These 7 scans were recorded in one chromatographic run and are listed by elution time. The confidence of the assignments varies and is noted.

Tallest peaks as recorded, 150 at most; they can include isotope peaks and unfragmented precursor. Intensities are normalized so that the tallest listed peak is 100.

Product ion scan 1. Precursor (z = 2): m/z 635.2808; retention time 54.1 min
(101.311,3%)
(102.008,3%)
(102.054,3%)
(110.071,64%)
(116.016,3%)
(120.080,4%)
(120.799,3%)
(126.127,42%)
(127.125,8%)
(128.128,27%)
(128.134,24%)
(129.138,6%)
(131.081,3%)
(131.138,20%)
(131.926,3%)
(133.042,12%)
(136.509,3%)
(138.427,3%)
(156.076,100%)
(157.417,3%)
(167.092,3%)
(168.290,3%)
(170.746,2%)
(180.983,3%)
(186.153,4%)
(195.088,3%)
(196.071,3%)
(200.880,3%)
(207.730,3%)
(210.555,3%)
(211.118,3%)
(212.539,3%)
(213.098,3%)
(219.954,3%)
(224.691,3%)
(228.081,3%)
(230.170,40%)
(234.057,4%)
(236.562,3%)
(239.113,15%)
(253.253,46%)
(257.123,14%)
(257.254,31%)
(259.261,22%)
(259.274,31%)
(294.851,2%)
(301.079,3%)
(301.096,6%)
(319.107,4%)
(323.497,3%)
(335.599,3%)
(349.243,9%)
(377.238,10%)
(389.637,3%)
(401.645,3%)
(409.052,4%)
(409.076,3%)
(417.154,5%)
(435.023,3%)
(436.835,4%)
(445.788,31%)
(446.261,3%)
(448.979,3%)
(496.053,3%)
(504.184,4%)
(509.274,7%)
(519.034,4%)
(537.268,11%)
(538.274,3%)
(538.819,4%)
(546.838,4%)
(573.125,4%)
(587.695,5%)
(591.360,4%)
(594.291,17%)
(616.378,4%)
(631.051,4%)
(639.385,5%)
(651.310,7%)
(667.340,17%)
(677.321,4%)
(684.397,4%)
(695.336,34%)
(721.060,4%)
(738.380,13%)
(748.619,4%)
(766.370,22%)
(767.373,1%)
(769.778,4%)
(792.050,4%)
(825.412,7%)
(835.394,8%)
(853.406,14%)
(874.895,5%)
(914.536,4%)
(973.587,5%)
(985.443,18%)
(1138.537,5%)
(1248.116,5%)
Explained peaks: y1 = 156.076, y2 = 257.123, y3 = 417.154, y4 = 504.184, b1 = 377.238, b2 = 537.268, b3 = 594.291, b4 = 695.336, b5 = 766.370, b6 = 853.406, y2-H2O = 239.113, b4-H2O = 677.321, b6-H2O = 835.394, a1 = 349.243, a2 = 509.274, a4 = 667.340, a5 = 738.380, a6 = 825.412, internal C[Carbamidomethyl]GT-H2O = 301.096, internal C[Carbamidomethyl]GT = 319.107, imm(H) = 110.071, imm(F) = 120.080, imm(C(cam)) = 133.042, tag ion = 230.170, tag reporter = 126.127, tag reporter = 127.125, tag reporter = 128.128, tag reporter = 128.134, tag reporter = 129.138, tag reporter = 131.138, b2 isotope = 538.274, b5 isotope = 767.373
Assignment: [TMT6plex]-FC[Carbamidomethyl]GTASC[Carbamidomethyl]TH [secure]

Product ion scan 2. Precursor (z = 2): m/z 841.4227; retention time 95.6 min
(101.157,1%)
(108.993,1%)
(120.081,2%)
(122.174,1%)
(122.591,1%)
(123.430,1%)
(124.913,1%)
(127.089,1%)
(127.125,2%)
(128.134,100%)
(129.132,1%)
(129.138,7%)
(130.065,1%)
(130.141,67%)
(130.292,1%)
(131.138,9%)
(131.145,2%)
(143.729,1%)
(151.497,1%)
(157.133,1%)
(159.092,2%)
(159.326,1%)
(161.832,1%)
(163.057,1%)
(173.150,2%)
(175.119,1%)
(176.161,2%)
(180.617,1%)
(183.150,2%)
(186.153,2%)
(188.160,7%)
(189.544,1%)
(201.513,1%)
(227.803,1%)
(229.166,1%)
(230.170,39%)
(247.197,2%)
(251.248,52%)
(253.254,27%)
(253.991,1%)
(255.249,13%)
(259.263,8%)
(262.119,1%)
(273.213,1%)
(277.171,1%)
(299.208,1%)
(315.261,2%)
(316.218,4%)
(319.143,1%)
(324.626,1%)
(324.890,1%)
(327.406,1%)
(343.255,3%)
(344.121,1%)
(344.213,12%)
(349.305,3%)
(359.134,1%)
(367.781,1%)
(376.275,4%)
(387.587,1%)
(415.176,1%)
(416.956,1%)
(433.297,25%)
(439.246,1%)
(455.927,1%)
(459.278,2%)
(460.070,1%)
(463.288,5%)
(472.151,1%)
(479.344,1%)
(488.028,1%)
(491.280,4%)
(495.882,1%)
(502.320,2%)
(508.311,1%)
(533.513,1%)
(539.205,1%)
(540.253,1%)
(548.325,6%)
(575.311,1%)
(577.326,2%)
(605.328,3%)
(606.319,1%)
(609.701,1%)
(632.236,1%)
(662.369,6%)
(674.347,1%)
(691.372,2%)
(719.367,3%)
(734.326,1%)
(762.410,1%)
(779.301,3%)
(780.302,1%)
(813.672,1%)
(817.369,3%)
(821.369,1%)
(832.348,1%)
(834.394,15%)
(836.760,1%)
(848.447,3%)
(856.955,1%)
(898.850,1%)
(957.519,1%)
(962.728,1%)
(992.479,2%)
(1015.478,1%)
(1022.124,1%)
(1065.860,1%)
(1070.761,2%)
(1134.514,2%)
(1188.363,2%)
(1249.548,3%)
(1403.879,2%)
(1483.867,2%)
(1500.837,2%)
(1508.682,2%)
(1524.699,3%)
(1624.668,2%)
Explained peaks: y1 = 376.275, y2 = 433.297, y3 = 548.325, y4 = 662.369, y5 = 848.447, b1 = 344.213, b2 = 491.280, b3 = 605.328, b4 = 719.367, b5 = 834.394, b7 = 1134.514, b8 = 1249.548, b5-NH3 = 817.369, a1 = 316.218, a2 = 463.288, a3 = 577.326, a4 = 691.372, internal NND = 344.121, imm(F) = 120.081, imm(W) = 159.092, tag ion = 230.170, tag reporter = 127.125, tag reporter = 128.134, tag reporter = 129.132, tag reporter = 129.138, tag reporter = 130.141, tag reporter = 131.138, tag reporter = 131.145
Assignment: [TMT6plex]-NFNNDWNN[Deamidated]GK[TMT6plex] [secure]

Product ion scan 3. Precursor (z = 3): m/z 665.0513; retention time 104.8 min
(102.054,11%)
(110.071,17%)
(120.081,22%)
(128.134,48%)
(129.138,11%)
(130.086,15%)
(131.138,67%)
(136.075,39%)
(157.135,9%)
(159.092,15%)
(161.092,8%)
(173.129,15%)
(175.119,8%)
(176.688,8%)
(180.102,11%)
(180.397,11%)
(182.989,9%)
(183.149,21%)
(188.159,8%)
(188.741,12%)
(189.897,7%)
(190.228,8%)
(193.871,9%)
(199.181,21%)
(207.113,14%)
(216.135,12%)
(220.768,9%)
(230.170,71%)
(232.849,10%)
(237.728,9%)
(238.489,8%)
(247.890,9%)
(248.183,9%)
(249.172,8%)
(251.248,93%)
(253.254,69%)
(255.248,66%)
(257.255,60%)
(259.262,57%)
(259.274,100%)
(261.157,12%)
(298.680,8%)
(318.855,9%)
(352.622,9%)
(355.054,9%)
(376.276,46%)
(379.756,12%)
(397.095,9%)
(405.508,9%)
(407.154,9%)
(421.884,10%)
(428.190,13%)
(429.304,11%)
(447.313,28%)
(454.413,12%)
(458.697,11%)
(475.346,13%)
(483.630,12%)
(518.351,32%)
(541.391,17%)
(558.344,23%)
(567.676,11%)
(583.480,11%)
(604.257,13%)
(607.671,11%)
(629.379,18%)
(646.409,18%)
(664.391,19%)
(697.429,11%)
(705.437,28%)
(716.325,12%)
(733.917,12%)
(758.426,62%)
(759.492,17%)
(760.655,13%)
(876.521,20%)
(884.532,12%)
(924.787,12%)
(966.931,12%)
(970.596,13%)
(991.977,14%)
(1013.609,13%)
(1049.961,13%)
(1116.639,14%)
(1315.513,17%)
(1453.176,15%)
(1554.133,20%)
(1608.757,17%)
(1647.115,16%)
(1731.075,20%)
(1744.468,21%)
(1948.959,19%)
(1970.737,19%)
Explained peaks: y1 = 376.276, y2 = 447.313, y3 = 518.351, y4 = 646.409, y5 = 759.492, b2 = 429.304, b3 = 558.344, b4 = 629.379, b5 = 758.426, imm(E) = 102.054, imm(Y) = 136.075, tag ion = 230.170, tag reporter = 128.134, tag reporter = 129.138, tag reporter = 131.138
Assignment: K[TMT6plex]AEAELAYELQAAK[TMT6plex] [secure]

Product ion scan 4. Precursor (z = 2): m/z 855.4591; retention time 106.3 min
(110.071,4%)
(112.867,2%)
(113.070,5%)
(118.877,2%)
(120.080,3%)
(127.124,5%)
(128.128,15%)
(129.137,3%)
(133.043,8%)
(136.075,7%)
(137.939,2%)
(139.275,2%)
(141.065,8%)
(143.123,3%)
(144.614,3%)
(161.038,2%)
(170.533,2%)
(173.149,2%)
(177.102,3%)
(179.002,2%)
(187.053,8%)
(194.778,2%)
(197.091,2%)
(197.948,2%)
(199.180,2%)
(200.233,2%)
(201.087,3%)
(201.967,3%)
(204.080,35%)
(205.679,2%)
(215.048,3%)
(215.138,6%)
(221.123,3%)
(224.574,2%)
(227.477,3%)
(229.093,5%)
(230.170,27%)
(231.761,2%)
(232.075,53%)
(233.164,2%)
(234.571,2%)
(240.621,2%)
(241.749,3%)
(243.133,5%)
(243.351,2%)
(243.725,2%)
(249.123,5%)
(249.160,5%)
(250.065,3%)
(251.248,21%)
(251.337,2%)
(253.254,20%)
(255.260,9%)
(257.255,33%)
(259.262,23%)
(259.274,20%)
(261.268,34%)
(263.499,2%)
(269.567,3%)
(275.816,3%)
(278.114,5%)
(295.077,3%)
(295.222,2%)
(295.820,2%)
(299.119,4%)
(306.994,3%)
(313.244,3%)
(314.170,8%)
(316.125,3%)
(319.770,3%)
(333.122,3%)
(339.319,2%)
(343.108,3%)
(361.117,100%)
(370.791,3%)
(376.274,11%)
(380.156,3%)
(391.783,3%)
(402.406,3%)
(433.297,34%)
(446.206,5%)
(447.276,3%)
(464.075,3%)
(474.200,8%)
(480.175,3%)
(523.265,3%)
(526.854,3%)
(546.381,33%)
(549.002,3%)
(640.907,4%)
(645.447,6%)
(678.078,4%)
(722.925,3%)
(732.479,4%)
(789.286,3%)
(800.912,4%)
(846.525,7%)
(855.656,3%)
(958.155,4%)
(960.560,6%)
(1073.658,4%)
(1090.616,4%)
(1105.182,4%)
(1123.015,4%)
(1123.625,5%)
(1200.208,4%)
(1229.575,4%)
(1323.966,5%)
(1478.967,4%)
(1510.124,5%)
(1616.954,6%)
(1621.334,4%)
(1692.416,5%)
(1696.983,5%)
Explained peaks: y1 = 376.274, y2 = 433.297, y3 = 546.381, y4 = 645.447, y5 = 732.479, y6 = 846.525, y7 = 960.560, y8 = 1123.625, b2 = 232.075, b3 = 361.117, b4 = 474.200, b3-H2O = 343.108, a1 = 133.043, a2 = 204.080, a3 = 333.122, a4 = 446.206, internal AE = 201.087, internal EI-CO = 215.138, internal NN = 229.093, internal EI = 243.133, internal YN = 278.114, internal AEI = 314.170, internal NNS = 316.125, imm(Y) = 136.075, tag ion = 230.170, tag reporter = 127.124, tag reporter = 128.128, tag reporter = 129.137
Assignment: C[Carbamidomethyl]AEIIYNNSVIGK[TMT6plex] [secure]

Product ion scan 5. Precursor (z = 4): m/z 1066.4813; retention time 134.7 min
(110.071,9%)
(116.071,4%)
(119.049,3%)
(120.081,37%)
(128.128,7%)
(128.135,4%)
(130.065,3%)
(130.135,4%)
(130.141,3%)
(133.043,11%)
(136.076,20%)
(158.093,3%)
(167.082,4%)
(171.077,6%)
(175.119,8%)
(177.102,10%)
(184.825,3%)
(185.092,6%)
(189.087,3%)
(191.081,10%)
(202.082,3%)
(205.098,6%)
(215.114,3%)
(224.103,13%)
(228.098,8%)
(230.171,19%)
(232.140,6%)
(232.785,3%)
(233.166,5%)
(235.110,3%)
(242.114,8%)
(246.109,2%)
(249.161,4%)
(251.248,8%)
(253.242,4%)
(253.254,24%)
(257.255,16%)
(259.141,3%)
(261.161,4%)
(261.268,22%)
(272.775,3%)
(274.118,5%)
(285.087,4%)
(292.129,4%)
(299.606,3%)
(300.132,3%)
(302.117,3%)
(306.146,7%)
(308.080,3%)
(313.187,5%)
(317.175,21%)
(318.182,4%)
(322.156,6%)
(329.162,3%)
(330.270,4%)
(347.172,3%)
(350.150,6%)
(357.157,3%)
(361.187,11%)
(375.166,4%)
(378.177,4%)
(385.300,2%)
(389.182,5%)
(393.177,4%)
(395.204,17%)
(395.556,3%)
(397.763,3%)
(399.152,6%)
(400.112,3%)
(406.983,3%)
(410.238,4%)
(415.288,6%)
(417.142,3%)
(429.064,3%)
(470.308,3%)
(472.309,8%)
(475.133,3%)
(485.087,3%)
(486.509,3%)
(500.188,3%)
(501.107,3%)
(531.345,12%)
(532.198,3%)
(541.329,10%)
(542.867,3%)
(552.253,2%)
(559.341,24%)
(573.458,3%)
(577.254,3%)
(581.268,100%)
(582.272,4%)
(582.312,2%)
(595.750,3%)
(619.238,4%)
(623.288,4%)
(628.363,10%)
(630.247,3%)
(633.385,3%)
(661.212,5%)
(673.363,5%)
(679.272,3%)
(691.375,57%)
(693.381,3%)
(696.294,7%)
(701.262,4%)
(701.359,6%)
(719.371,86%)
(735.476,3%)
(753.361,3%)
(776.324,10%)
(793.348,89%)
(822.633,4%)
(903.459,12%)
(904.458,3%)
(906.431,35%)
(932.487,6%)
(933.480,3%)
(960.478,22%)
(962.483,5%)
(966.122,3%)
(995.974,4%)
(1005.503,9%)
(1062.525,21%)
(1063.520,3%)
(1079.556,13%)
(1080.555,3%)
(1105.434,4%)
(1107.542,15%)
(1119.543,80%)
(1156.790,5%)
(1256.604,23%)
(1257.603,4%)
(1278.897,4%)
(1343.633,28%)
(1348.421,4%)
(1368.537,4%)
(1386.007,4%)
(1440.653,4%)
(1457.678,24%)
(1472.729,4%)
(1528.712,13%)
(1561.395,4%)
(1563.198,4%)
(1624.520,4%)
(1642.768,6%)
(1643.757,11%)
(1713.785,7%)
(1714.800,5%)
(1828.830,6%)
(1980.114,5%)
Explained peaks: y1 = 175.119, y2 = 232.140, y3 = 395.204, y5 = 581.268, y6 = 696.294, y7 = 793.348, y8 = 906.431, y9 = 1005.503, y10 = 1062.525, y11 = 1119.543, y12 = 1256.604, y13 = 1343.633, y14 = 1457.678, y15 = 1528.712, y16 = 1642.768, y17 = 1713.785, b2 = 415.288, b3 = 472.309, b4 = 559.341, b5 = 719.371, b7 = 903.459, b8 = 960.478, b9 = 1107.542, y1-NH3 = 158.093, y2-NH3 = 215.114, y3-NH3 = 378.177, y6-NH3 = 679.272, y7-NH3 = 776.324, y14-NH3 = 1440.653, b4-H2O = 541.329, b5-H2O = 701.359, a1 = 330.270, a4 = 531.345, a5 = 691.375, a8 = 932.487, a9 = 1079.556, internal PS-H2O = 167.082, internal ST-H2O = 171.077, internal GF-CO = 177.102, internal PS = 185.092, internal ST = 189.087, internal NS = 202.082, internal GF = 205.098, internal PSG-H2O = 224.103, internal STG-H2O = 228.098, internal FI-CO = 233.166, internal FS = 235.110, internal PSG = 242.114, internal STG = 246.109, internal FI = 261.161, internal SGF-H2O = 274.118, internal SGF = 292.129, internal NAN = 300.132, internal TGF = 306.146, internal GFI = 318.182, internal YW-CO = 322.156, internal YW = 350.150, internal PSGF = 389.182, internal GFST = 393.177, internal PDGE = 399.152, internal WDD = 417.142, internal DDED = 475.133, internal PDGEYG = 619.238, imm(H) = 110.071, imm(F) = 120.081, imm(C(cam)) = 133.043, imm(Y) = 136.076, tag ion = 230.171, tag reporter = 128.128, tag reporter = 128.135, tag reporter = 130.135, tag reporter = 130.141, y5 isotope = 582.272, b7 isotope = 904.458, y10 isotope = 1063.520, a9 isotope = 1080.555, y12 isotope = 1257.603, y17 isotope = 1714.800
Assignment: K[TMT6plex]GGSC[Carbamidomethyl]PSGFSTGFIYWDDEDNANANSHGGVLPDGEYGR [favoured]; else [TMT6plex]-KGGSC[Carbamidomethyl]PSGFSTGFIYWDDEDNANANSHGGVLPDGEYGR [outside chance]
These differ only in where the modification sits.

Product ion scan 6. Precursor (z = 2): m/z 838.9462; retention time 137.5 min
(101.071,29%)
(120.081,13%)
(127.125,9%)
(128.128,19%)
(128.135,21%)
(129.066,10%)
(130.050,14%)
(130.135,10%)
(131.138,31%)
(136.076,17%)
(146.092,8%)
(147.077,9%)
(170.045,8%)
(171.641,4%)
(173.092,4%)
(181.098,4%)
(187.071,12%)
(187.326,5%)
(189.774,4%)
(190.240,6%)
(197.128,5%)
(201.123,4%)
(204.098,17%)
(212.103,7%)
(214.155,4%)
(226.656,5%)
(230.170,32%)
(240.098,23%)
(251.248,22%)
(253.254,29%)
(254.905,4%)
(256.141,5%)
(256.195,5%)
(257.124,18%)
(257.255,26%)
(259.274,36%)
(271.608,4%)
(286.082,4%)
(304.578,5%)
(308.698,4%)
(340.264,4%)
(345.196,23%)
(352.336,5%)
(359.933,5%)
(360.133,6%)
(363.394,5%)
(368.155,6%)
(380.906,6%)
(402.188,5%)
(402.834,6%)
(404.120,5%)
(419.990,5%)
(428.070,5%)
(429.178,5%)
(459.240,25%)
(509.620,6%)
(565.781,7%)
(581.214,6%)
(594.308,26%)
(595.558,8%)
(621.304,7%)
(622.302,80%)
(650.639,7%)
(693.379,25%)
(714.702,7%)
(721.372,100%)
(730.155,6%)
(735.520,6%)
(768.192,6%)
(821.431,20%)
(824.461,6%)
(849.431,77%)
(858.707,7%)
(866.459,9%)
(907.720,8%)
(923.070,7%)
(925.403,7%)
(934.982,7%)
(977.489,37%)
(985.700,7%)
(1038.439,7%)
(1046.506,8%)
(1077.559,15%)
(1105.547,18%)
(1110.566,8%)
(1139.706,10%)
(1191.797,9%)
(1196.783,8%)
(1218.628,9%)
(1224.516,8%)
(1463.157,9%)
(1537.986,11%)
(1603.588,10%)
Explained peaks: y1 = 147.077, y2 = 204.098, b1 = 345.196, b2 = 459.240, b3 = 622.302, b4 = 721.372, b5 = 849.431, b6 = 977.489, b7 = 1105.547, b8 = 1218.628, y1-H2O = 129.066, y2-NH3 = 187.071, y3-H2O = 257.124, a3 = 594.308, a4 = 693.379, a5 = 821.431, a7 = 1077.559, imm(Q) = 101.071, imm(Y) = 136.076, tag ion = 230.170, tag reporter = 127.125, tag reporter = 128.128, tag reporter = 128.135, tag reporter = 130.135, tag reporter = 131.138
Assignment: [TMT6plex]-N[Deamidated]NYVQQQLLAAGQ [probable]

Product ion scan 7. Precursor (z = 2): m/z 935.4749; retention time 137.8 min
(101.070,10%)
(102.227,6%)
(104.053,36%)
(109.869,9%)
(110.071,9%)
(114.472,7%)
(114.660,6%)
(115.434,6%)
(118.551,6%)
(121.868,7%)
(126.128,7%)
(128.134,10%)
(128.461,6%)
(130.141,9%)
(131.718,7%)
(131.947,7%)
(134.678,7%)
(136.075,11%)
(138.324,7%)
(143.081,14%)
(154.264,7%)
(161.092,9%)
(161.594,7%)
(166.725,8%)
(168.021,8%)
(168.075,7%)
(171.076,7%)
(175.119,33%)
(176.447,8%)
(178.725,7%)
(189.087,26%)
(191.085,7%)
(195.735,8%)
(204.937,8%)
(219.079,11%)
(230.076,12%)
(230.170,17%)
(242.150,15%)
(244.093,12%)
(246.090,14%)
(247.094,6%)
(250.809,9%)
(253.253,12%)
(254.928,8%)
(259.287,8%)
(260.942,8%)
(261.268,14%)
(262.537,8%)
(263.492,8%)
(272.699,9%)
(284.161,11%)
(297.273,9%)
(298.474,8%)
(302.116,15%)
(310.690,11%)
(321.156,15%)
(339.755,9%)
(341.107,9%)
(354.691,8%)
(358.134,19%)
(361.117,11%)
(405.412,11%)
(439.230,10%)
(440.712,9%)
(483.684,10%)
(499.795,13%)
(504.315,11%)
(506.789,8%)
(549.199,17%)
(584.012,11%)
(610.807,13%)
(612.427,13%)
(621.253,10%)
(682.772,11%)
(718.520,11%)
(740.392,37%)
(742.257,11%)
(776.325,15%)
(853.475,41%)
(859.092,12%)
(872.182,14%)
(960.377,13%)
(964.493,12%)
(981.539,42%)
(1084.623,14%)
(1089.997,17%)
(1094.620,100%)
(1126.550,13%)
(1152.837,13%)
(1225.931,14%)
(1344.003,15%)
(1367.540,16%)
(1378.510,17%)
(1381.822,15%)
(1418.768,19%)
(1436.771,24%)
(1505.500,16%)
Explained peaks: y1 = 175.119, y3 = 439.230, y6 = 740.392, y7 = 853.475, y8 = 981.539, y9 = 1094.620, y12 = 1436.771, b2 = 189.087, b5 = 549.199, b7 = 776.325, y2-NH3 = 321.156, y12-H2O = 1418.768, b2-H2O = 171.076, b3-H2O = 302.116, a2 = 161.092, internal NDQ = 358.134, internal MND = 361.117, imm(Q) = 101.070, imm(M) = 104.053, imm(Y) = 136.075, tag reporter = 126.128, tag reporter = 128.134, tag reporter = 130.141
Assignment: TSMNDQVLQITSLTYR [secure]

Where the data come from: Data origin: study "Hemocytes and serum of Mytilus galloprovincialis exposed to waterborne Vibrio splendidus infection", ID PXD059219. Species sampled: Mytilus galloprovincialis. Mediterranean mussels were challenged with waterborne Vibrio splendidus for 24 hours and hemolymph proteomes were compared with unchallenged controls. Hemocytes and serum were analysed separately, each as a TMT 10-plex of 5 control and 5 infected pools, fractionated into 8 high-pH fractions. Hemolymph pools centrifuged into hemocytes and serum; urea/thiourea/CHAPS lysis, acetone precipitation, TCEP/IAA, trypsin digestion; TMT-10plex labelling (5 control, 5 infected), high-pH reversed-phase fractionation into 8 fractions; nanoLC-MS/MS on LTQ-Orbitrap Elite. Sample conditions: run type: fraction series; material: hemocytes; tmt mix: 5 control and 5 Vibrio splendidus infected pools; fraction: high pH fraction 4. The enzyme used for digestion was trypsin. The mass spectrometer used for acquisition was LTQ Orbitrap Elite.